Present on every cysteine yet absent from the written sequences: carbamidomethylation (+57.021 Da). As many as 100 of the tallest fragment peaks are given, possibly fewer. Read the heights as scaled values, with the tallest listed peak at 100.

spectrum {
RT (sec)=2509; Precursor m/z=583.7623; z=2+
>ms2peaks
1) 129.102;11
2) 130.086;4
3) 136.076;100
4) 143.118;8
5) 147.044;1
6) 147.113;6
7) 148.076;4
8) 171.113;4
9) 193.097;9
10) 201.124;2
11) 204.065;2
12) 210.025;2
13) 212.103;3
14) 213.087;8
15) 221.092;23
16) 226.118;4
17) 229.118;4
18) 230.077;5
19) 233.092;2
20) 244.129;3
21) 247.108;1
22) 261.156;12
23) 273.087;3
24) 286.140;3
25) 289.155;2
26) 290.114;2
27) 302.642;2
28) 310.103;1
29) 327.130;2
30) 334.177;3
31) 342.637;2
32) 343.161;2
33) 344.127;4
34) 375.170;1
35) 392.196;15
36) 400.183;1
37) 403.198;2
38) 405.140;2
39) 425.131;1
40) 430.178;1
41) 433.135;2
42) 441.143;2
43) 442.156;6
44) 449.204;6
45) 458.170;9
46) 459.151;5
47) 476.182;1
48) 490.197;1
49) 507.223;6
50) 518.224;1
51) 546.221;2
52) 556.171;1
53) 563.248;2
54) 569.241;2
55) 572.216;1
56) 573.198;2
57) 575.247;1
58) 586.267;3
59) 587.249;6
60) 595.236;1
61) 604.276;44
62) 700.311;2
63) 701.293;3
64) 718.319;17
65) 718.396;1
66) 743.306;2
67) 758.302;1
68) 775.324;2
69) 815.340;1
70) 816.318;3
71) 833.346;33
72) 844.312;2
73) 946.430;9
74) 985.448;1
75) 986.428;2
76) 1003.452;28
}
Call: YGIDNPDMNK (secure)
Mods: none
Chemical formula: C49H75N13O18S
Calculated monoisotopic mass: 1165.5074 Da
Matched intensity: 88%
Bond coverage: 9 of 9
Neutral mass: 1165.510 Da
Stretches of unproven order: none
Assigned peaks:
- 129.102: y1-18
- 130.086: y1-17
- 136.076: Imm-Y
- 143.118: int GI-28
- 147.113: y1
- 171.113: int GI
- 193.097: a2
- 201.124: int ID-28
- 212.103: int NP
- 213.087: int PD
- 221.092: b2
- 229.118: int ID
- 230.077: int DN
- 244.129: y2-17
- 261.156: y2
- 286.140: int GID
- 302.642: y5^2
- 327.130: int DNP
- 334.177: b3
- 343.161: int IDN
- 344.127: int PDM
- 375.170: y3-17
- 392.196: y3
- 400.183: int GIDN
- 442.156: int DNPD
- 449.204: b4
- 458.170: int NPDM
- 490.197: y4-17
- 507.223: y4
- 546.221: b5-17
- 563.248: b5
- 575.247: precursor-17^2
- 586.267: y5-18
- 587.249: y5-17
- 604.276: y5
- 700.311: y6-18
- 701.293: y6-17
- 718.319: y6
- 758.302: b7-17
- 775.324: b7
- 815.340: y7-18
- 816.318: y7-17
- 833.346: y7
- 946.430: y8
- 985.448: y9-18
- 986.428: y9-17
- 1003.452: y9

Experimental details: Proteolysis: trypsin. Fragment spectra were generated by HCD and measured on Orbitrap Exploris 480.